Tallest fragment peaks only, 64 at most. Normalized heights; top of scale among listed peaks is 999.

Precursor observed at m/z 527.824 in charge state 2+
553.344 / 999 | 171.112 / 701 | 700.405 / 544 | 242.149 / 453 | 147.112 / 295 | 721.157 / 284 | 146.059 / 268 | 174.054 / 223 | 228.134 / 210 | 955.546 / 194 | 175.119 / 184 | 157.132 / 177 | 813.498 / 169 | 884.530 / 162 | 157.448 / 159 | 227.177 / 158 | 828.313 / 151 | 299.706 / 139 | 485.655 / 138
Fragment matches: y5 at 553.344; y6 +F at 700.405; y7 +L at 813.498; y8 +A at 884.530; b2 +VA at 171.112; b3 +A at 242.149
Assignment: VAALFPALRP [0.90]
PTMs: none
Formula: C51H83N13O11
Theoretical neutral mass: 1053.6335 Da
Explained intensity: 54%
Source protein: Sequestosome-1 (SQSTM1, Q13501)
Species: Homo sapiens

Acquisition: The sample derives from Homo sapiens. Sample conditions: material: cells; extract: streptavidin pull-down of biotinylated proteins. The protein sample was treated with trypsin for digestion. Measurements were performed with Q Exactive HF as the instrument. Where isotope peaks gave a fragment's charge, it was converted to its singly charged m/z.